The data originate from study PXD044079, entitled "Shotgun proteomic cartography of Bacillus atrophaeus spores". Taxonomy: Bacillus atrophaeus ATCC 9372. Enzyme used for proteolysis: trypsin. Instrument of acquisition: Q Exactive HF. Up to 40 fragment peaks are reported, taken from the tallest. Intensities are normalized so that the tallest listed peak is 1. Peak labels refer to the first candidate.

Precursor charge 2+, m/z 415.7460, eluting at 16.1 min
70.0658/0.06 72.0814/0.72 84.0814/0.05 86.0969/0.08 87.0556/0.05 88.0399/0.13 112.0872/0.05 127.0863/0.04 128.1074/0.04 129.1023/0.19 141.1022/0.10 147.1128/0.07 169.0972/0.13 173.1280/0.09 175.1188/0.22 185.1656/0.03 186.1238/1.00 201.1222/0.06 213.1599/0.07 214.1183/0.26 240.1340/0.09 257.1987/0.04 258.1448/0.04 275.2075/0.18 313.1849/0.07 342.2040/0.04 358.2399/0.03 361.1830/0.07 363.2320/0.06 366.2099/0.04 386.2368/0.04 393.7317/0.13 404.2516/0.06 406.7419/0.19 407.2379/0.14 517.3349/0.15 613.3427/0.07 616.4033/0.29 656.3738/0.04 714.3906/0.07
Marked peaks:
72.0814	imm V
86.0969	imm L/I
112.0872	imm R-17
173.1280	a2
175.1188	y1
201.1222	b2
361.1830	y3
366.2099	y6^2+
406.7419	prec-18^2+
407.2379	prec-17^2+
613.3427	y5-17
656.3738	b6
714.3906	y6-17
Best hit: VTLRGER (prob. 98%)
Modified residues: none; Explained intensity: 34%; Backbone bonds with an ion: 4 of 6; Protein: Large ribosomal subunit protein uL5 (rplE, A0ABM5M3M0); Organism: Bacillus atrophaeus; Measured neutral mass: 829.477 Da; Residues whose order the peaks leave open: L3-R4, G5-E6
Apparently also in the isolation window: NVVLEKK, charge 2, m/z 415.26; its peaks: y1 147.1128, b2 214.1183, y2 275.2075, b3 313.1849, y3 404.2516, y4 517.3349, y5 616.4033